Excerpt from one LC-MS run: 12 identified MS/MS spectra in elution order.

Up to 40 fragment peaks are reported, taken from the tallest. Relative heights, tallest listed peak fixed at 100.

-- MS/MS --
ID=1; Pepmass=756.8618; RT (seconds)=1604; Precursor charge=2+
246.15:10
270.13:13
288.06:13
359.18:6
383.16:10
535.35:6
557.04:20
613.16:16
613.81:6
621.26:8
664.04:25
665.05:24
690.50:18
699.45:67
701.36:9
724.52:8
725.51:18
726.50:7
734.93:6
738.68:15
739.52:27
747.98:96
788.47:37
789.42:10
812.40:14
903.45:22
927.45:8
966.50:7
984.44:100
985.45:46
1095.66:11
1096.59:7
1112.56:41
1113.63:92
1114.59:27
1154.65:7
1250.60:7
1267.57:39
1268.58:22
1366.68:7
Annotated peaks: y2 +VK at 246.15, y5 +SSD at 535.35, y7 +NY at 812.40, y8 +D at 927.45, y9 +G at 984.44, y10 +K at 1112.56, y10++ at 557.04, y12++ +TL at 664.04, y13++ +A at 699.45, b3 +DAT at 288.06, b7 at 701.36, b12 at 1267.57, b13 +V at 1366.68, y9-H2O at 966.50, y13-H2O++ at 690.50, b3-H2O at 270.13, b4-H2O at 383.16, b12-NH3 at 1250.60, precursor-H2O++ at 747.98, y9 13C at 985.45, b12 13C at 1268.58
Likeliest peptide: DATLKGDNYSSDVK
Probability: 0.99
Cleavages seen: 10 of 13 | Precursor neutral mass: 1511.709 Da

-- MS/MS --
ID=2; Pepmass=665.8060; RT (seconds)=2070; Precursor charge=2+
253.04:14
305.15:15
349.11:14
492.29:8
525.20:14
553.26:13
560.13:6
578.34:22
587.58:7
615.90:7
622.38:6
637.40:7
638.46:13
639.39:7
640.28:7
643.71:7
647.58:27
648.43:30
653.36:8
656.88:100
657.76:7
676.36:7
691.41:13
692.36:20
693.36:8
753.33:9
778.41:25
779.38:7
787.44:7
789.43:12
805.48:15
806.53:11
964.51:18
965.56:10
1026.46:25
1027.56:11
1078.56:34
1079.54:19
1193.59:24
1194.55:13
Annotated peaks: y3 +TGK at 305.15, y6 +GTD at 578.34, y7 +L at 691.41, y8 +S at 778.41, y9 +W at 964.51, y10 +N at 1078.56, y11 +D at 1193.59, b2 +HD at 253.04, b4 +NW at 553.26, b5 +S at 640.28, b6 +L at 753.33, b9 +GTD at 1026.46, b3-H2O at 349.11, b5-H2O at 622.38, a4 at 525.20, precursor-H2O++ at 656.88, y8 13C at 779.38, y9 13C at 965.56, b9 13C at 1027.56, y10 13C at 1079.54, y11 13C at 1194.55
Likeliest peptide: HDNWSLGTDTGK
Probability: 0.99
Cleavages seen: 7 of 11 | Precursor neutral mass: 1329.597 Da

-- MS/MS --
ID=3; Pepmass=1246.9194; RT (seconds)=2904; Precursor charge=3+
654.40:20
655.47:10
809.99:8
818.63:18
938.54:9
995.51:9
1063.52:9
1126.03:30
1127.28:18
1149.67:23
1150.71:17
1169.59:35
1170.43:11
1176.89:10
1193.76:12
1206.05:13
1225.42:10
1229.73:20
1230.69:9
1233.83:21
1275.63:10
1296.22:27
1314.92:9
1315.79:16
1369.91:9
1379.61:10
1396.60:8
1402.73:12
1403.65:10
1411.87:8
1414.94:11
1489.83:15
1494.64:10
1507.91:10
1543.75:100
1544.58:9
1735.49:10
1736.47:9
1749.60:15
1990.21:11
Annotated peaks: y7 at 654.40, y10 +QGV at 938.54, y12 +PN at 1149.67, y17++ at 818.63, y22++ at 1126.03, y25++ +YQS at 1314.92, b13 at 1402.73, b14 +S at 1489.83, b18++ at 995.51, b22++ at 1193.76, y26-H2O++ at 1369.91, y7 13C at 655.47, y12 13C at 1150.71, b13 13C at 1403.65
Likeliest peptide: AQAPNMNQGAQYQSPQFQNPQGGFPNQGVPAGNAPK
Probability: 0.90
Cleavages seen: 9 of 35 | Precursor neutral mass: 3737.736 Da

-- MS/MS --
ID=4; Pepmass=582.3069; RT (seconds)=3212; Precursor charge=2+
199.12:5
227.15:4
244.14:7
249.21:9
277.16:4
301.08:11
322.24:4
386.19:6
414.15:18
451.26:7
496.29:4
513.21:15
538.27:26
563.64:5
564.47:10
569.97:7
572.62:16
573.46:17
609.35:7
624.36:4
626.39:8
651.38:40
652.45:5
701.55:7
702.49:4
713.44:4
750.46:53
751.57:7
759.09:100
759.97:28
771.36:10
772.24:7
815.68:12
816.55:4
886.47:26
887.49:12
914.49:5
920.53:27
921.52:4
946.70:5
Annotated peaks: y2 +FR at 322.24, y3 +E at 451.26, y4 +S at 538.27, y5 +L at 651.38, y6 +V at 750.46, y8 +GL at 920.53, b2 +NE at 244.14, b3 +G at 301.08, b4 +L at 414.15, b5 +V at 513.21, b6 +L at 626.39, b7 +S at 713.44, b2-NH3 at 227.15, b5-NH3 at 496.29, b6-NH3 at 609.35, a4 at 386.19, precursor-H2O++ at 573.46, y5 13C at 652.45, y6 13C at 751.57, y8 13C at 921.52
Likeliest peptide: NEGLVLSEFR
Probability: 0.99
Cleavages seen: 7 of 9 | Precursor neutral mass: 1162.599 Da

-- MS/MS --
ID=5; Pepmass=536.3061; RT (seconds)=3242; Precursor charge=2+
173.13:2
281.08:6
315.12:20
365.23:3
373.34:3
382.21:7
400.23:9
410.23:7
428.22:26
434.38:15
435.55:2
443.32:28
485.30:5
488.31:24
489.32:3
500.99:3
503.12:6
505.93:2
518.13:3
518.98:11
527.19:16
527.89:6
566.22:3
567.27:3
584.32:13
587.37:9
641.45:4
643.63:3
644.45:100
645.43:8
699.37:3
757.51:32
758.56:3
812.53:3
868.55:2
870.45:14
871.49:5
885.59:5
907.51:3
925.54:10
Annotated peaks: y3 +LLK at 373.34, y4 +D at 488.31, y5 +V at 587.37, y6 +G at 644.45, y7 +I at 757.51, y8 +Q at 885.59, y8++ at 443.32, y9++ +D at 500.99, b3 +ADQ at 315.12, b4 +I at 428.22, b5 +G at 485.30, b6 +V at 584.32, b7 +D at 699.37, b8 +L at 812.53, b9 +L at 925.54, y8-NH3 at 868.55, y8-H2O++ at 434.38, b4-H2O at 410.23, b6-NH3 at 567.27, b9-H2O at 907.51, a4 at 400.23, precursor-H2O++ at 527.19, y4 13C at 489.32, y6 13C at 645.43, y7 13C at 758.56
Likeliest peptide: ADQIGVDLLK
Probability: 0.99
Cleavages seen: 9 of 9 | Precursor neutral mass: 1070.598 Da

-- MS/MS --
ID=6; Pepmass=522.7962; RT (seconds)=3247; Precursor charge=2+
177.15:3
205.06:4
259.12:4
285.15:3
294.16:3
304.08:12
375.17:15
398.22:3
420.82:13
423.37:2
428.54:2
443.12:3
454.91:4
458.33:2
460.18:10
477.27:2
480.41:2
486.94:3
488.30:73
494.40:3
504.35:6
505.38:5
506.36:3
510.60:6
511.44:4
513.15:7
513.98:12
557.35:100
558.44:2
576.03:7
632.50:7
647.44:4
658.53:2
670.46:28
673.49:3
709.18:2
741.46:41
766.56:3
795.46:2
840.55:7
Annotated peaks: y4 at 460.18, y5 +P at 557.35, y6 +L at 670.46, y7 +A at 741.46, y8 +V at 840.55, y8++ at 420.82, y9++ +F at 494.40, b2 +GF at 205.06, b3 +V at 304.08, b4 +A at 375.17, b5 +L at 488.30, a2 at 177.15, precursor-H2O++ at 513.98, y5 13C at 558.44
Likeliest peptide: GFVALPDGIR
Probability: 0.99
Cleavages seen: 6 of 9 | Precursor neutral mass: 1043.578 Da

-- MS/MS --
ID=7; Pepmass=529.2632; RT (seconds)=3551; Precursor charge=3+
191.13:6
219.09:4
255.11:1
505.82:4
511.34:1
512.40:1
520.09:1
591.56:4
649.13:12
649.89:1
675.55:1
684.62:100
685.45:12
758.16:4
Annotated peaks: y10++ at 591.56, y11++ +D at 649.13, y12++ +A at 684.62, y13++ +F at 758.16, y13+++ at 505.82, b2 +AF at 219.09, a2 at 191.13
Likeliest peptide: AFADSESLVKDFEK
Probability: 0.90
Cleavages seen: 4 of 13 | Precursor neutral mass: 1584.768 Da

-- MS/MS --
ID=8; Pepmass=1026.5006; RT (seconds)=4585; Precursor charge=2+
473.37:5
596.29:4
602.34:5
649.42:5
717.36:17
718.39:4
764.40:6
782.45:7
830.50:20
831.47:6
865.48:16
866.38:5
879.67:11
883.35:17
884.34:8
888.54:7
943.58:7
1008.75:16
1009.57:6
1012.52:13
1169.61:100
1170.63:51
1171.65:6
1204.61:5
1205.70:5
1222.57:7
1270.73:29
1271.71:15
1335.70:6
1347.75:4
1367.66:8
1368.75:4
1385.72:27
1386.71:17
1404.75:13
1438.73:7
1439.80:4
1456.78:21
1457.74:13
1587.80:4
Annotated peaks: y4 at 473.37, y5 +E at 602.34, y6 +D at 717.36, y7 +I at 830.50, y8 +I at 943.58, y10 +PE at 1169.61, y11 +T at 1270.73, y12 +D at 1385.72, y13 +A at 1456.78, y14 +M at 1587.80, y16++ +TS at 888.54, b5 at 596.29, b7 +AD at 782.45, b8 +T at 883.35, b11 +PEI at 1222.57, b12 +I at 1335.70, y12-H2O at 1367.66, y13-H2O at 1438.73, y16-H2O++ at 879.67, b6-H2O at 649.42, b7-H2O at 764.40, b8-H2O at 865.48, b11-H2O at 1204.61, y6 13C at 718.39, y7 13C at 831.47, b8 13C at 884.34, y10 13C at 1170.63, y11 13C at 1271.71, y12 13C at 1386.71, y13 13C at 1457.74
Likeliest peptide: LYTSMADTPEIIDEALNR
Probability: 0.99
Cleavages seen: 11 of 17 | Precursor neutral mass: 2050.987 Da

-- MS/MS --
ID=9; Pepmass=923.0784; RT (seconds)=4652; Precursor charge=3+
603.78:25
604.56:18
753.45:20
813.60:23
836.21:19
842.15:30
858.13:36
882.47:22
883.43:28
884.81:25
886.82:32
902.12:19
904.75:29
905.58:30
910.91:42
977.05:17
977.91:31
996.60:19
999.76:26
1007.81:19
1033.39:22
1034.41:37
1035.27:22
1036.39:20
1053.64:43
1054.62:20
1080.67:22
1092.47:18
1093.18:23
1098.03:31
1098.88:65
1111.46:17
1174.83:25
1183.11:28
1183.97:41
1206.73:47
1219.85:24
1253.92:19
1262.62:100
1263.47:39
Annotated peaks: y7 at 882.47, y9 +GN at 1053.64, y18++ at 1007.81, b8 at 883.43, b10 +LD at 1111.46, b16++ at 858.13, b21++ at 1093.18, b22++ +Y at 1174.83, b15-H2O++ at 813.60, y16++ or b17++ at 886.82, y8 or b9 at 996.60, y9 13C at 1054.62
Likeliest peptide: LADGSFYELDADAM(ox)QAGNDALYSWK
Probability: 0.90
Cleavages seen: 7 of 24 | Precursor neutral mass: 2766.213 Da

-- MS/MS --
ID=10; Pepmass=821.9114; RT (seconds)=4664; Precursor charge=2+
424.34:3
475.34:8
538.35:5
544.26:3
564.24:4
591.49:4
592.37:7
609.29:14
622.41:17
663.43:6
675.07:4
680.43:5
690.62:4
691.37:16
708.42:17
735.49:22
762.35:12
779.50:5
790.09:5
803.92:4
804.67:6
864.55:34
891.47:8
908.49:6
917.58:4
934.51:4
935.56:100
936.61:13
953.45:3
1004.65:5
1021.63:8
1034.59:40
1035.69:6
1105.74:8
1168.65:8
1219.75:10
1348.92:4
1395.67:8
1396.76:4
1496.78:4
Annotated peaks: y4 at 475.34, y5 +M(ox) at 622.41, y6 +L at 735.49, y7 +E at 864.55, y8 +A at 935.56, y9 +V at 1034.59, y10 +A at 1105.74, y11 +N at 1219.75, y12++ +E at 675.07, b3 +FFE at 424.34, b4 +N at 538.35, b5 +A at 609.29, b6 +V at 708.42, b7 +A at 779.50, b8 +E at 908.49, b9 +L at 1021.63, b10 +M(ox) at 1168.65, b12 +NL at 1395.67, b13 +T at 1496.78, y8-H2O at 917.58, b5-NH3 at 592.37, b6-NH3 at 691.37, b7-NH3 at 762.35, b8-NH3 at 891.47, b9-NH3 at 1004.65, a6 at 680.43, y8 13C at 936.61, y9 13C at 1035.69, b12 13C at 1396.76
Likeliest peptide: FFENAVAELM(ox)NLTK
Probability: 0.99
Cleavages seen: 11 of 13 | Precursor neutral mass: 1641.808 Da

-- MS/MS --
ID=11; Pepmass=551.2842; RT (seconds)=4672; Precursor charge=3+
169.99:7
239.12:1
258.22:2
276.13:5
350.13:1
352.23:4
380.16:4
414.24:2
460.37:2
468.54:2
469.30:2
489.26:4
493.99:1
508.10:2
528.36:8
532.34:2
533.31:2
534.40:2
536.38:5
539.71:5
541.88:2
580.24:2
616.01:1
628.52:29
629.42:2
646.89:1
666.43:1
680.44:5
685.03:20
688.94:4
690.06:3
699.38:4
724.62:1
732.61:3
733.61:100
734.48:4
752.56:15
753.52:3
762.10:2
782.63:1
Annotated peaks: y2 +EK at 276.13, y5 +FFE at 699.38, y8++ +LDK at 528.36, y10++ +AE at 628.52, y11++ +I at 685.03, y12++ +P at 733.61, b11++ at 688.94, b9-H2O++ at 541.88
Likeliest peptide: WPIAELDKFFEEK
Probability: 0.99
Cleavages seen: 6 of 12 | Precursor neutral mass: 1650.831 Da

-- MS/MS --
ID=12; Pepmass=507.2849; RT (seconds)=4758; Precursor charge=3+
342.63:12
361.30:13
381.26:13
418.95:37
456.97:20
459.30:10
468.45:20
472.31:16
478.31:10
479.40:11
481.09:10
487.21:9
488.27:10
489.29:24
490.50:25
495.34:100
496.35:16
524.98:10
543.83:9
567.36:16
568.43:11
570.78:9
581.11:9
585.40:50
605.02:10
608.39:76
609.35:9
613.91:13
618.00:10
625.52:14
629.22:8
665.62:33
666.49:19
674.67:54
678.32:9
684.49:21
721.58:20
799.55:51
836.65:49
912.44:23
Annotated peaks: y3 +SFK at 381.26, y4 +N at 495.34, y5 +L at 608.39, y6 +L at 721.58, y6++ at 361.30, y7 +D at 836.65, y7++ at 418.95, y8++ +V at 468.45, y9++ +I at 524.98, y11++ +GE at 618.00, y12++ +L at 674.67, b5 at 472.31, b6 +I at 585.40, b7 +V at 684.49, b8 +D at 799.55, b9++ +L at 456.97, b12++ +LNS at 613.91, y4-NH3 at 478.31, y12-H2O++ at 665.62, b6-H2O at 567.36, b12-H2O++ at 605.02, y4 13C at 496.35, y5 13C at 609.35
Likeliest peptide: ATLGEIVDLLNSFK
Probability: 0.99
Cleavages seen: 10 of 13 | Precursor neutral mass: 1518.833 Da

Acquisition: Conditions of this sample: medium: YCFA medium. Proteins were proteolysed with trypsin. Note that fragmentation was by CID. Fragment masses are of low resolution, good to about 0.5 m/z.